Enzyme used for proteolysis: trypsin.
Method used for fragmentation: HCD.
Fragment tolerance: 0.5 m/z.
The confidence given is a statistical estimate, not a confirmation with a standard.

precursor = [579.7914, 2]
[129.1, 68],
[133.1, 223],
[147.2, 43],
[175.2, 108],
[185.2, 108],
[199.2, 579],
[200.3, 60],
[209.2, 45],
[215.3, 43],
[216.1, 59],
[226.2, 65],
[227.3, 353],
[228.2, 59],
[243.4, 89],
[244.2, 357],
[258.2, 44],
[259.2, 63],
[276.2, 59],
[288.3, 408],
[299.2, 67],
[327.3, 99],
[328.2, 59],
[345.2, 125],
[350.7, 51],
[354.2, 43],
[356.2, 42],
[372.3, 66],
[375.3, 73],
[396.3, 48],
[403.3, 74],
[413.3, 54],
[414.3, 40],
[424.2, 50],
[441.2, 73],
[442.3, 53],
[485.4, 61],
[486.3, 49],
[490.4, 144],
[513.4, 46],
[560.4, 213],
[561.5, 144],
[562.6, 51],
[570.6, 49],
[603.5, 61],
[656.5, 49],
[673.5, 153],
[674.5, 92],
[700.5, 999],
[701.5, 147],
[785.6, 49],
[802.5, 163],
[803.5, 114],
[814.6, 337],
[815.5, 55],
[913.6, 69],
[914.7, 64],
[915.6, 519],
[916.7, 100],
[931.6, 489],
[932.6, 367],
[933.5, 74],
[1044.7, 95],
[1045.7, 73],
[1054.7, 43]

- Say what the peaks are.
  {"y1": 175.2, "b2-H2O": 226.2, "b2-NH3": 227.3, "b2": 244.2, "y2": 288.3, "b3-H2O": 327.3, "b3": 345.2, "y3": 403.3, "y4": 490.4, "y5": 603.5, "y6": 700.5, "y6 13C": 701.5, "y7": 814.6, "y7 13C": 815.5, "y8": 915.6, "y8 13C": 916.7}

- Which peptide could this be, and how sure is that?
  {"DQTNPLSDLR": "99%"}

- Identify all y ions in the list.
  y1, y2, y3, y4, y5, y6, y7 and y8.

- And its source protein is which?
  DNA-directed RNA polymerase subunit beta (rpoB, Q9RVV9), residues 425 to 434.

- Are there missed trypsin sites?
  No.

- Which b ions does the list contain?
  b2 and b3.